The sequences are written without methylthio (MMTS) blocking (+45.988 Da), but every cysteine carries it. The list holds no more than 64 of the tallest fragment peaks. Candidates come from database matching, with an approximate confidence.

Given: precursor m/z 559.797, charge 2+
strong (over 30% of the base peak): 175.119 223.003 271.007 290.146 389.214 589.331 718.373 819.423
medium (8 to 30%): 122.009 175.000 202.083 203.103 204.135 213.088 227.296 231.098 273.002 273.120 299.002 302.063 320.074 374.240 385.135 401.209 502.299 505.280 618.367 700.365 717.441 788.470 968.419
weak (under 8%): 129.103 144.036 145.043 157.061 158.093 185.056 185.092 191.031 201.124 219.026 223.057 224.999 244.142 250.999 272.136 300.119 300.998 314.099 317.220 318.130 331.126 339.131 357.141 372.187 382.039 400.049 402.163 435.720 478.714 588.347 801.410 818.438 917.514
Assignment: SNEAVLMGIGK (0.90)
Molecular formula: C47H83N13O16S
Intensity explained: 14%
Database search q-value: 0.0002
Protein match: Eukaryotic translation initiation factor isoform 4E (EIF(ISO)4E, O04663)
Order not fixed by the main ion series: S1-N2, G10-K11
Annotation:
- y2, 204.135
- y3, 317.220
- y4, 374.240
- y5, 505.280
- y6, 618.367
- y7, 717.441
- y8, 788.470
- y9, 917.514
- b2, 202.083
- b3, 331.126
- b4, 402.163
- y1-H2O, 129.103
- b2-NH3, 185.056
- b3-NH3, 314.099
- b4-NH3, 385.135

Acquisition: The sample comes from Arabidopsis thaliana. Sample details: strain: Col-0; material: seedlings, 7-day-old; extract: streptavidin pull-down of biotinylated proteins, on-bead trypsin digest. Protease for the digest: trypsin. Acquisition: HCD on Orbitrap Exploris 480.